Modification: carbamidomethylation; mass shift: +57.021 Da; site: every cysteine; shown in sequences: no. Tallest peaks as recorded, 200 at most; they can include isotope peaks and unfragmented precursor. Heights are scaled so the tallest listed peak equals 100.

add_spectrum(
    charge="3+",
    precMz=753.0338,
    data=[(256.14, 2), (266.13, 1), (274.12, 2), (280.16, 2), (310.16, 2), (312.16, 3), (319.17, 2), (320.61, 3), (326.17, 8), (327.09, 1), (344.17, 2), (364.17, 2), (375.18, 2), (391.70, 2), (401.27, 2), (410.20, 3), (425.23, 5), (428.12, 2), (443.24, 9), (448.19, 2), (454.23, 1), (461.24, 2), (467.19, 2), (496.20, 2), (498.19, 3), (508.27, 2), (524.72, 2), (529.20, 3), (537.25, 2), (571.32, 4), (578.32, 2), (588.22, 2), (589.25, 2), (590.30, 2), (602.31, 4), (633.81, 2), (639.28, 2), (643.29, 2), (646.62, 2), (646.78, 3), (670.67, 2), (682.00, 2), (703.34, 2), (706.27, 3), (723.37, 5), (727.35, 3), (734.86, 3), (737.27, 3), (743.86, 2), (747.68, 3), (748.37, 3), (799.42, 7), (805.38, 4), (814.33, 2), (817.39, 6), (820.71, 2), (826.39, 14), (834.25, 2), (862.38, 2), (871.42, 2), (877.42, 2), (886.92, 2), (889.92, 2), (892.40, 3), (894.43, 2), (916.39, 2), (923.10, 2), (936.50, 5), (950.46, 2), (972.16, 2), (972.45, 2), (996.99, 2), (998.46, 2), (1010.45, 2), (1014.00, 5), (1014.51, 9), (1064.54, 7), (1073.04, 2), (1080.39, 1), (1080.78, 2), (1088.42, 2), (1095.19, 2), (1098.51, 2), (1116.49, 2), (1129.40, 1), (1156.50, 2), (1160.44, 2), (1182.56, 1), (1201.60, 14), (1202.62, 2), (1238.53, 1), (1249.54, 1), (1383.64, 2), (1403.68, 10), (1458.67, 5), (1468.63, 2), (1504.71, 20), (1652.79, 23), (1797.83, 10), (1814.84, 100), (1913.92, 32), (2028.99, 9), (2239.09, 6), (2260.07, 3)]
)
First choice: ETLVYFTSDHGAHVEELGPR, probability 99%
Modifications: none
Molecular formula: C100H149N27O33
Monoisotopic mass: 2256.0811 Da
Explained intensity: 56%
Backbone bonds with an ion: 11 of 19
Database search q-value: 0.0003
Taxon: Mus musculus
Precursor neutral mass: 2256.080 Da
Order not fixed by the main ion series: E1-T2, S8-D9, G11-A12, V14-E15, E16-R20
Fragment assignments:
ion	m/z
y5	571.32
y7	799.42
y8	936.50
y10	1064.54
y11	1201.60
y13	1403.68
y14	1504.71
y15++	826.39
y16	1814.84
y17	1913.92
y18++	1014.00
b4	443.24
b13	1458.67
y3-NH3	312.16
y14-H2O++	743.86
y15-H2O++	817.39
b3-H2O	326.17
b4-H2O	425.23
b16-H2O	1797.83
int VYF	410.20
y11 isotope	1202.62

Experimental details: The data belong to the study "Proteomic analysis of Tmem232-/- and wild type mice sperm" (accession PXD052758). Sample source (organism): Mus musculus. Sample conditions: material: sperm from caudal epididymis; time: 8 weeks old; multiplexed genotypes: Tmem232 knockout and wild type. Proteolytic enzyme: trypsin. MS instrument: timsTOF Pro. Processing: isotope clusters collapsed and converted to charge 1; other peaks left as measured.